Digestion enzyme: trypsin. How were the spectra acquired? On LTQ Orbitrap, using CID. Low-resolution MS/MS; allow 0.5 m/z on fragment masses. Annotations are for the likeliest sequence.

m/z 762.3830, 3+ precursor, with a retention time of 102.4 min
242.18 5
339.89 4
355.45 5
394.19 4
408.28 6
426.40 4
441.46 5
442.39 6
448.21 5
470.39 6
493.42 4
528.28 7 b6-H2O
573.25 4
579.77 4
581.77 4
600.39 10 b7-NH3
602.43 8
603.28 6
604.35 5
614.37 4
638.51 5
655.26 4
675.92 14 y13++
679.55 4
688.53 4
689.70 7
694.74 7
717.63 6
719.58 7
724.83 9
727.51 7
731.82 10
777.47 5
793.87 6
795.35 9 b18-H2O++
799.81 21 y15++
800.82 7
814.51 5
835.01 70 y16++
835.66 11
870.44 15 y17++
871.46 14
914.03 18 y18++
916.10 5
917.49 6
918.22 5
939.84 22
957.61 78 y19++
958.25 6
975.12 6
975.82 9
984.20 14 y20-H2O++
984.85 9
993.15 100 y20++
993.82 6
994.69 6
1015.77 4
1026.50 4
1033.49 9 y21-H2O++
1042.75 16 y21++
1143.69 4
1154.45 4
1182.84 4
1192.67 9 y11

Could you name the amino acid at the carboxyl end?
That is arginine (R).

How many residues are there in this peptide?
Its length is 23 residues.

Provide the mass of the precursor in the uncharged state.
Applying (m/z − 1.00728) × 3 yields 2284.127 Da.

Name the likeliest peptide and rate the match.
SNVASSAAC[+57.0215]SSASSLGLGLAYRR (high)

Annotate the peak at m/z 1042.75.
m/z 1042.75 is due to y21++, that is, the last 21 residues (VASSAACSSASSLGLGLAYRR), charge 2+.

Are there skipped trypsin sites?
After R22; 1 in total.

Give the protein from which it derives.
Alpha-internexin (INA, Q08DH7), residues 46 to 68.